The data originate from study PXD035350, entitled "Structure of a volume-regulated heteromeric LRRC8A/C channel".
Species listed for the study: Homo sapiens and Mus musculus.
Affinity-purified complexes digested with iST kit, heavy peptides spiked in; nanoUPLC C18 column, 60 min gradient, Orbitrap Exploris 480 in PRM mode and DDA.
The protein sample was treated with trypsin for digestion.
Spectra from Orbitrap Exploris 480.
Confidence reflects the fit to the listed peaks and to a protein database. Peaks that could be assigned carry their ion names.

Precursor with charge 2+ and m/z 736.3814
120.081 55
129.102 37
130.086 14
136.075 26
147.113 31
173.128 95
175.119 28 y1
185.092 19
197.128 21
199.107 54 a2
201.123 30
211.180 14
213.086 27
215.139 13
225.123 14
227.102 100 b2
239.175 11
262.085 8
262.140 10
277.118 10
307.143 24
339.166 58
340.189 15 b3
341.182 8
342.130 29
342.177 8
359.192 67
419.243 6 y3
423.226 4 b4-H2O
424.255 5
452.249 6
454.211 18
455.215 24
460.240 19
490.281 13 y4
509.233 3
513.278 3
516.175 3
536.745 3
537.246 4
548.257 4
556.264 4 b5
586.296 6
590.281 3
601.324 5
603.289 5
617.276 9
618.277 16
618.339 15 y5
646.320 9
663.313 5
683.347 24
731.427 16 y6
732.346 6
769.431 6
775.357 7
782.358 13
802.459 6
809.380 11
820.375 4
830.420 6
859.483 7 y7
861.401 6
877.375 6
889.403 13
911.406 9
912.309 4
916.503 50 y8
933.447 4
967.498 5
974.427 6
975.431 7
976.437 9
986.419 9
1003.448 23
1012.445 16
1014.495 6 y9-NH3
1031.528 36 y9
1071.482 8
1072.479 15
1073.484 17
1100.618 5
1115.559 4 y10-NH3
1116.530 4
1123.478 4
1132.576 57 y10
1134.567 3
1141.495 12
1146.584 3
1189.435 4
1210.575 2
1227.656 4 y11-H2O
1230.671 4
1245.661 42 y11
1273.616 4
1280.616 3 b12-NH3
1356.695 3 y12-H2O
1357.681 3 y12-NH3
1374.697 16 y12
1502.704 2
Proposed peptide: PELTDGQIQAMLR
Confidence: high
Modifications: none | Mass error: -1.2 ppm | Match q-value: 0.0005